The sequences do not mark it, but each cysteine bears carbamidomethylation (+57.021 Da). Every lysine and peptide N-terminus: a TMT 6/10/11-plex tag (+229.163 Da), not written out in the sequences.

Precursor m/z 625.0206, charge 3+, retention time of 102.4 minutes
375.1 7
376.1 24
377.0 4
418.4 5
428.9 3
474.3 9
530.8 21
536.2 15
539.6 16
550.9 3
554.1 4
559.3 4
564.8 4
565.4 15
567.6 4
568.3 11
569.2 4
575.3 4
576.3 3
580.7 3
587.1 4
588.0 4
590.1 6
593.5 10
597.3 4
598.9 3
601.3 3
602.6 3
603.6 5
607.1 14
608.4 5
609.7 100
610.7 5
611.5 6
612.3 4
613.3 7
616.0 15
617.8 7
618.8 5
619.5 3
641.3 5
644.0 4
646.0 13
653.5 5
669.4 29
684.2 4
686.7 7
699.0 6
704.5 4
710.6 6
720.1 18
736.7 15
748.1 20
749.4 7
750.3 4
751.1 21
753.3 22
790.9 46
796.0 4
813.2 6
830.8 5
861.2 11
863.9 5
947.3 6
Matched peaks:
- 376.1: y1
- 536.2: y2
- 474.3: b6²⁺
- 530.8: b7²⁺
- 669.4: b9²⁺
- 377.0: y1 13C
Sequences that fit:
#1 LLAFCLLNYCK, probability 90%
Modified residues: only the fixed ones | Molecular formula: C81[13C]8H143N17[15N]2O20S2 | Precursor mass error: -0.4 ppm | Share of listed intensity explained: 16% | Bonds covered: 4 of 10 | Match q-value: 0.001 | Protein's organism: Mus musculus | Precursor neutral mass: 1872.040 Da

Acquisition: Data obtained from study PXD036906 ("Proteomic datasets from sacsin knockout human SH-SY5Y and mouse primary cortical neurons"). Species of origin: Mus musculus. The protein sample was treated with trypsin for digestion. Dissociation method: CID. Fragment m/z values are accurate only to about 0.5.